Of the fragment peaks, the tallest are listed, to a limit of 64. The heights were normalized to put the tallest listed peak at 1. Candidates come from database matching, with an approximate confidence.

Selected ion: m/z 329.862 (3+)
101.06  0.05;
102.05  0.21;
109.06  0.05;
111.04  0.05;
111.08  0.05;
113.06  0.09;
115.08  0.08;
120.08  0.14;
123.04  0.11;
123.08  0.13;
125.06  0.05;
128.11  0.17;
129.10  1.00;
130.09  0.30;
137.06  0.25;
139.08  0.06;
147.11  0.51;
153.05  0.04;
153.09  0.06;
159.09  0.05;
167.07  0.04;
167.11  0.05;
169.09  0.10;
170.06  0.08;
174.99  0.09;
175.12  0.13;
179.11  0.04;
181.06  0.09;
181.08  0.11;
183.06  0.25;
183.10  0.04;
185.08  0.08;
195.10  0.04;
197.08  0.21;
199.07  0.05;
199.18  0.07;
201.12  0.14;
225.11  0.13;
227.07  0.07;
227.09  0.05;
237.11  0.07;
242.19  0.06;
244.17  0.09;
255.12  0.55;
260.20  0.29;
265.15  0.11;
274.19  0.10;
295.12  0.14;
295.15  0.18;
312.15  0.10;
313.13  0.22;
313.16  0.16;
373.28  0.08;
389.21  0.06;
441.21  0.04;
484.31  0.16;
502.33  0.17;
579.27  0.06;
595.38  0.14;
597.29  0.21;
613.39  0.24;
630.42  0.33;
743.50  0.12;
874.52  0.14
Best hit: EDIKELLK (very strong, 99%)
Modified residues: none | Chemical formula: C44H78N10O15 | Calculated monoisotopic mass: 986.5648 Da | Share of listed intensity explained: 41% | Cleavages seen: 6 of 7 | Stretches of unproven order: E1-D2
Ions assigned:
101.06  0.05 <?>;
102.05  0.21 <a1>;
109.06  0.05 <?>;
111.04  0.05 <?>;
111.08  0.05 <?>;
113.06  0.09 <?>;
115.08  0.08 <?>;
120.08  0.14 <?>;
123.04  0.11 <?>;
123.08  0.13 <?>;
125.06  0.05 <?>;
128.11  0.17 <?>;
129.10  1.00 <y1-H2O>;
130.09  0.30 <y1-NH3>;
137.06  0.25 <?>;
139.08  0.06 <?>;
147.11  0.51 <y1>;
153.05  0.04 <?>;
153.09  0.06 <?>;
159.09  0.05 <?>;
167.07  0.04 <?>;
167.11  0.05 <?>;
169.09  0.10 <?>;
170.06  0.08 <?>;
174.99  0.09 <?>;
175.12  0.13 <?>;
179.11  0.04 <?>;
181.06  0.09 <?>;
181.08  0.11 <?>;
183.06  0.25 <?>;
183.10  0.04 <?>;
185.08  0.08 <?>;
195.10  0.04 <?>;
197.08  0.21 <?>;
199.07  0.05 <?>;
199.18  0.07 <?>;
201.12  0.14 <?>;
225.11  0.13 <?>;
227.07  0.07 <b2-H2O>;
227.09  0.05 <?>;
237.11  0.07 <?>;
242.19  0.06 <y2-H2O>;
244.17  0.09 <?>;
255.12  0.55 <?>;
260.20  0.29 <y2>;
265.15  0.11 <?>;
274.19  0.10 <?>;
295.12  0.14 <?>;
295.15  0.18 <?>;
312.15  0.10 <?>;
313.13  0.22 <?>;
313.16  0.16 <?>;
373.28  0.08 <y3>;
389.21  0.06 <?>;
441.21  0.04 <?>;
484.31  0.16 <y4-H2O>;
502.33  0.17 <y4>;
579.27  0.06 <?>;
595.38  0.14 <?>;
597.29  0.21 <b5-H2O>;
613.39  0.24 <y5-NH3>;
630.42  0.33 <y5>;
743.50  0.12 <y6>;
874.52  0.14 <?>

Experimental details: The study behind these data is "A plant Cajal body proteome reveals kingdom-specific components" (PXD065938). Species: Nicotiana benthamiana. The protease here was trypsin. Processing: isotope clusters collapsed and converted to charge 1; other peaks left as measured.